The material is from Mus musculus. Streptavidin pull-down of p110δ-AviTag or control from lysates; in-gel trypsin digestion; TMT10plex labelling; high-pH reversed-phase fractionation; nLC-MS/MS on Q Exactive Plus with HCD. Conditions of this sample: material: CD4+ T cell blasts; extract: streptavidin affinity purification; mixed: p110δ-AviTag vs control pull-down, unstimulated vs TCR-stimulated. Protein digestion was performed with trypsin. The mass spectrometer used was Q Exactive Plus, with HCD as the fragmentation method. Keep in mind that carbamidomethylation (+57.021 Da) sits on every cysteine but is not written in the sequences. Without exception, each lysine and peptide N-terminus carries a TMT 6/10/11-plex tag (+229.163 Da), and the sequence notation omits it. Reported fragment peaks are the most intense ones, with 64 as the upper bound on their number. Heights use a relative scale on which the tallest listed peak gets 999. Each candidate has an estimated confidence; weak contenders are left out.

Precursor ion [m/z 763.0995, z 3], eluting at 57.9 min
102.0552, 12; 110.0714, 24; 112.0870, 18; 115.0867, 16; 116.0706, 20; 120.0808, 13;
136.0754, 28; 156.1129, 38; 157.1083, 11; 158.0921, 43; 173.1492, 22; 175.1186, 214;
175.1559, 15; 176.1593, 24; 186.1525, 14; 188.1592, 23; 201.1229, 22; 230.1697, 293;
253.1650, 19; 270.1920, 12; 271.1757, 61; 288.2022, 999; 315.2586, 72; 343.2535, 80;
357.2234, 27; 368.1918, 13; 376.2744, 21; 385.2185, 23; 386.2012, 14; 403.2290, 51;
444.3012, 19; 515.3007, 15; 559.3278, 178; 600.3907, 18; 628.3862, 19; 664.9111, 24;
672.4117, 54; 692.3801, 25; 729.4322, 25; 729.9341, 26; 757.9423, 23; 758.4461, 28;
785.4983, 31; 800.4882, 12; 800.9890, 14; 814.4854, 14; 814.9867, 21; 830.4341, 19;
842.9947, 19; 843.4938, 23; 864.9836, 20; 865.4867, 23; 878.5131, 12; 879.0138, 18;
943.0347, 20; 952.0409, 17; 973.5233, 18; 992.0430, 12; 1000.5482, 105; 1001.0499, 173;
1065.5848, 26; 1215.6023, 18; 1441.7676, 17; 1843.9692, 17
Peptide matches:
#1 ITDIIGKEEGLGAEN[Deamidated]LR: confident
Modifications: deamidation on N15
Intensity explained: 84%
Bond coverage: 15 of 16
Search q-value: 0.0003
Protein: Acetyl-CoA carboxylase 1 (Acaca, Q5SWU9)
Observed mass: 2286.277 Da
Stretches of unproven order: G6-K7
Explained peaks: Imm-E (102.0552), Imm-R-NH3 (112.0870), y1-H2O (157.1083), y1-NH3 (158.0921), y1 (175.1186), cleaved tag (230.1697), y2-H2O (270.1920), y2-NH3 (271.1757), y2 (288.2022), a1 (315.2586), b1 (343.2535), y3-H2O (385.2185), y3-NH3 (386.2012), y3 (403.2290), b2 (444.3012), b3 (559.3278), b7²⁺ (600.3907), b8²⁺ (664.9111), b4 (672.4117), b9²⁺ (729.4322), b9²⁺ 13C (729.9341), b10²⁺ (757.9423), b10²⁺ 13C (758.4461), b5 (785.4983), b11²⁺ (814.4854), b11²⁺ 13C (814.9867), y8 (830.4341), b12²⁺ (842.9947), b12²⁺ 13C (843.4938), y14²⁺ (864.9836), y14²⁺ 13C (865.4867), b13²⁺ (878.5131), b13²⁺ 13C (879.0138), b14²⁺ (943.0347), b15-NH3²⁺ (992.0430), b15²⁺ (1000.5482), b15²⁺ 13C (1001.0499)